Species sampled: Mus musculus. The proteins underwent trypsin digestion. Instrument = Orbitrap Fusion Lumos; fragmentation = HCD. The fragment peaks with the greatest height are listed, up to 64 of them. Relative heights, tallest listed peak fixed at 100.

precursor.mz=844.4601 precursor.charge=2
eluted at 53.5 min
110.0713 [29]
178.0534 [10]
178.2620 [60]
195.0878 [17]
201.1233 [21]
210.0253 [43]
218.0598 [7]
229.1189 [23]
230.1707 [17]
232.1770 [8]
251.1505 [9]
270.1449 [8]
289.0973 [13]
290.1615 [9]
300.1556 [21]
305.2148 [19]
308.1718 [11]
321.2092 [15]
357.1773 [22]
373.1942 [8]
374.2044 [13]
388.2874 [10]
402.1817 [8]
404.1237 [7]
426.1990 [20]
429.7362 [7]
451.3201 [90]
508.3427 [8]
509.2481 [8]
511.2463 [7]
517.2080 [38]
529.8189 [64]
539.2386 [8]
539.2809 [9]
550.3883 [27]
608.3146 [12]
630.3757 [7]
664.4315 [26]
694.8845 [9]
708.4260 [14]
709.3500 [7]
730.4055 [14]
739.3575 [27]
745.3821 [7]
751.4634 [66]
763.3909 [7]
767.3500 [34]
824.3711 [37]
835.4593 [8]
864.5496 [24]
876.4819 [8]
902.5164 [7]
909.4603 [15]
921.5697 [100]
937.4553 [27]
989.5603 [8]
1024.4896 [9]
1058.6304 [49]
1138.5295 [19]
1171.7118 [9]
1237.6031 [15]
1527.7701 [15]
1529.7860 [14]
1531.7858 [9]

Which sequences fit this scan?
DLAGC(cam)IHGLSNVK(tmtpro) (near certain, 99%)

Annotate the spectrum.
110.07 is imm(H) | 195.09 is int. HG | 201.12 is a(2) | 218.06 is int. GC(cam) | 229.12 is b(2) | 251.15 is int. IH | 289.10 is int. AGC(cam) | 300.16 is b(3) | 305.21 is tag ion | 308.17 is int. IHG | 357.18 is b(4) | 402.18 is int. LAGC(cam) | 451.32 is y(1) | 517.21 is b(5) | 529.82 is y(7)++ | 550.39 is y(2) | 664.43 is y(3) | 694.88 is y(10)++ | 730.41 is y(11)++ | 739.36 is a(7) | 751.46 is y(4) | 767.35 is b(7) | 824.37 is b(8) | 835.46 is p-H2O++ | 864.55 is y(5) | 909.46 is a(9) | 921.57 is y(6) | 937.46 is b(9) | 1024.49 is b(10) | 1058.63 is y(7) | 1138.53 is b(11) | 1171.71 is y(8) | 1237.60 is b(12)